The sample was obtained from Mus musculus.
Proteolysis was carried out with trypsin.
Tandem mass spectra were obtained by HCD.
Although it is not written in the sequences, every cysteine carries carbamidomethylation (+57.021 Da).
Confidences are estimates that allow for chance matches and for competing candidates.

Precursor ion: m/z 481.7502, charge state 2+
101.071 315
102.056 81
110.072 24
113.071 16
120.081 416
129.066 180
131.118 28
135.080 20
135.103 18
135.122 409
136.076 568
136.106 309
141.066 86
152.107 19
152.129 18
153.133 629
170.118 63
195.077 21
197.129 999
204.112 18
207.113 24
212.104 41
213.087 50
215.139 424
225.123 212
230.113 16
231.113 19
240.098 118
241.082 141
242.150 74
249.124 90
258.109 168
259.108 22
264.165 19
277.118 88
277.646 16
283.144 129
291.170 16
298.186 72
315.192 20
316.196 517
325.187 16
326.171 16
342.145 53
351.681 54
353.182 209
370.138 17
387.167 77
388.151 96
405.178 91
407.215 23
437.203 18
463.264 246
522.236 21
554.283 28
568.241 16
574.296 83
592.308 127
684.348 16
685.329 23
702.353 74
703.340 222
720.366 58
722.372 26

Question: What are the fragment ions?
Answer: y1 +K[Label:13C(6)] = 153.133, y2 +Y = 316.196, y3 +F = 463.264, y4 +E = 592.308, y5 +Q = 720.366, y1-18 = 135.122, y1-17 = 136.106, y2-18 = 298.186, y4-18 = 574.296, y5-18 = 702.353, y5-17 = 703.340, y5-18^2 = 351.681, b2-18 = 225.123, b3-18 = 353.182, a1 = 102.056, a2 = 215.139, int. QE-28 = 230.113, int. QE-18 = 240.098, int. LQ = 242.150, int. EF-28 = 249.124, int. QE = 258.109, int. EF-18 = 259.108, int. EF = 277.118, int. QEF-18 = 387.167, int. QEF = 405.178, int. QEFY = 568.241, Q immonium = 101.071, F immonium = 120.081, Y immonium = 136.076

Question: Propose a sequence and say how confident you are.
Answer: ELQEFYK[Label:13C(6)] (almost certain)

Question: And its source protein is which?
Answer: CD9 antigen (Cd9, P40240), residues 118 to 124.

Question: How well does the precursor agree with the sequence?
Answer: +0.6 ppm, based on a calculated m/z of 481.7499.